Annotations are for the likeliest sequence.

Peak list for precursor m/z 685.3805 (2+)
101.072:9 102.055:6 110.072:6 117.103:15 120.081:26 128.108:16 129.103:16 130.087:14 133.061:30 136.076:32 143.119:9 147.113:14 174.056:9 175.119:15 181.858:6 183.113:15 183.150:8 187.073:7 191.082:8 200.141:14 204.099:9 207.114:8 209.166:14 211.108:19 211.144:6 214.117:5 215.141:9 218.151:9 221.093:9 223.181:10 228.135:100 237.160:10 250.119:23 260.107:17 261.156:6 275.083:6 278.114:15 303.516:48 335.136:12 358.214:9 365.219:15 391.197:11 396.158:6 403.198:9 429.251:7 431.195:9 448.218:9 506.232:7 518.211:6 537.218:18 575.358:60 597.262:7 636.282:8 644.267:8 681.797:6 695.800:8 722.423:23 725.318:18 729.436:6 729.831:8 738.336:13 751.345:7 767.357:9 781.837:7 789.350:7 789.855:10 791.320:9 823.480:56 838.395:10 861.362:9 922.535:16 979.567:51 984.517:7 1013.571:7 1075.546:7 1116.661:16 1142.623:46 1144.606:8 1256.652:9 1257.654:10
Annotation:
120.081 immonium F
129.103 y1-H2O
130.087 y1-NH3
136.076 immonium Y
147.113 y1
183.150 int(PL-CO)
200.141 a2
211.108 b2-NH3
211.144 int(PL)
218.151 y2
221.093 int(YG)
228.135 b2
250.119 int(NY-CO)
278.114 int(NY)
335.136 int(NYG)
358.214 int(FPL)
365.219 y3
391.197 b3
429.251 int(PLFA)
431.195 b4-NH3
448.218 b4
575.358 y5
722.423 y6
823.480 y7
922.535 y8
979.567 y9
1142.623 y10
1256.652 y11
1257.654 y11 isotope
Proposed sequence: INYGVTFPLFAK [almost certain]
Elemental formula: C68H100N14O16; Theoretical neutral mass: 1368.7442 Da; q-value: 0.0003; Precursor neutral mass: 1368.746 Da

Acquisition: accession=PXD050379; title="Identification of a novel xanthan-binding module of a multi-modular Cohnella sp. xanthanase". Species sampled: Cohnella sp. Sample details: strain: 56 VKM B-36720; genome: JAZDQE000000000; material: culture supernatant (secretome); extract: in-gel tryptic digest. Cleavage enzyme: trypsin. The mass spectrometer used was Q Exactive HF, with HCD as the fragmentation method.